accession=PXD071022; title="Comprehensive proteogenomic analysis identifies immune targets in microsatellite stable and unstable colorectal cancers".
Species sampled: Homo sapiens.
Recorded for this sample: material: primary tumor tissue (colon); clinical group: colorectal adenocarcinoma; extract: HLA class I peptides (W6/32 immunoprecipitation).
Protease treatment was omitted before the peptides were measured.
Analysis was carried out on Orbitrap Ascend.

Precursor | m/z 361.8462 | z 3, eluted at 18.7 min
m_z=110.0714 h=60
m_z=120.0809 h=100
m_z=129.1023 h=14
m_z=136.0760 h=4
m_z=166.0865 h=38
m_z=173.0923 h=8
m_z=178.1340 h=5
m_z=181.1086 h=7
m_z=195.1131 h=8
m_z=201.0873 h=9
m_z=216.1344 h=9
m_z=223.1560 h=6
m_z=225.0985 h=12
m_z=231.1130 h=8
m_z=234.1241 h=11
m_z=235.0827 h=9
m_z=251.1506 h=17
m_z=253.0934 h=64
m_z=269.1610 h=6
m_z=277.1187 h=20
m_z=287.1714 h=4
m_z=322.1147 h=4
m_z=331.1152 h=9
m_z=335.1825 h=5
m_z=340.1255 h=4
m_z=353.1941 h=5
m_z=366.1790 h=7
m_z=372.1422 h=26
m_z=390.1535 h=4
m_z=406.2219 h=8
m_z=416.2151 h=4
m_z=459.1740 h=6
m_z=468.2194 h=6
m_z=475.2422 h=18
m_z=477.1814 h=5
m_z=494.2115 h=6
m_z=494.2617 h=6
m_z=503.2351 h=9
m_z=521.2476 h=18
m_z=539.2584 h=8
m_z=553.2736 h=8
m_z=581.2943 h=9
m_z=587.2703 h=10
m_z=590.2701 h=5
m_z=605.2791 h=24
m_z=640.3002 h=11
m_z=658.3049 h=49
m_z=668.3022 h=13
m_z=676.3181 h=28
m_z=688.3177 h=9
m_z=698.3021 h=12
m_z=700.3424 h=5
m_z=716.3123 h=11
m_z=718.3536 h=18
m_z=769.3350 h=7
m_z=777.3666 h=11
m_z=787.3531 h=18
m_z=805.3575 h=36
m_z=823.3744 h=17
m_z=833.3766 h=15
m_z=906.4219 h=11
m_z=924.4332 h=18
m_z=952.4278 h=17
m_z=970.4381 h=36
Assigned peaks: 166.0865 [y1]; 494.2617 [y4]; 581.2943 [y5]; 833.3766 [y7]; 970.4381 [y8]; 251.1506 [b2]; 366.1790 [b3]; 503.2351 [b4]; 590.2701 [b5]; 277.1187 [y2-H2O]; 952.4278 [y8-H2O]; 223.1560 [a2]; 475.2422 [a4]; 269.1610 [internal SKA-H2O]; 287.1714 [internal SKA]; 322.1147 [internal DHS-H2O]; 335.1825 [internal HSK-H2O]; 340.1255 [internal DHS]; 353.1941 [internal HSK]; 390.1535 [internal HDH]; 416.2151 [internal SKAE]; 468.2194 [internal DHSK]; 477.1814 [internal HDHS]; 110.0714 [H immonium]; 120.0809 [F immonium]
Candidates, best first:
1) IHDHSKAEF - high
Modified residues: none
Formula: C48H70N14O15
Theoretical neutral mass: 1082.5145 Da
Share of listed intensity explained: 42%
Cleavages seen: 6 of 8
Residues whose order the peaks leave open: K6-E8